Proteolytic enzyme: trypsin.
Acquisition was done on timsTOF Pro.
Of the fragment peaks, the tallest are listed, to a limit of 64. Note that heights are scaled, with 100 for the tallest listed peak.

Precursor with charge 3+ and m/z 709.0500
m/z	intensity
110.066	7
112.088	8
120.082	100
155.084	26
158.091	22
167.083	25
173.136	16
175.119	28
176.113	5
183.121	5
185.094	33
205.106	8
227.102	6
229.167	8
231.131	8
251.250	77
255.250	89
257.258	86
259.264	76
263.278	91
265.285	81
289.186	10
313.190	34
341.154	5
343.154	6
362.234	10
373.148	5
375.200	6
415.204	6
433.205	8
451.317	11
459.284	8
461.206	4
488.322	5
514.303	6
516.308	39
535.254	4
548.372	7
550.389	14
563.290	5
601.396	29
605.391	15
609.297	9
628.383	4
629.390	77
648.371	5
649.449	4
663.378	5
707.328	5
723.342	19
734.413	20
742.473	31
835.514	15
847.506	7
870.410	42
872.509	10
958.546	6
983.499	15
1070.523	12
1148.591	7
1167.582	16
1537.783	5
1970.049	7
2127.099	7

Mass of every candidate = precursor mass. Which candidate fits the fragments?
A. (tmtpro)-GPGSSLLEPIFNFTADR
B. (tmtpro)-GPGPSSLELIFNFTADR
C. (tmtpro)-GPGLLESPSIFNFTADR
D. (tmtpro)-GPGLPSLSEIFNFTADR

Candidate C: (tmtpro)-GPGLLESPSIFNFTADR. Matched b and y ion counts: 8 for A, 8 for B, 13 for C and 9 for D.

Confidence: secure, 99%
What each peak is:
y(1)	175.119
y(5)	609.297
y(6)	723.342
y(7)	870.410
y(8)	983.499
y(9)	1070.523
y(10)	1167.582
b(1)	362.234
b(2)	459.284
b(3)	516.308
b(4)	629.390
b(5)	742.473
b(7)	958.546
y(1)-NH3	158.091
a(3)	488.322
a(4)	601.396
IFN internal	375.200
imm. R-NH3	112.088
imm. F	120.082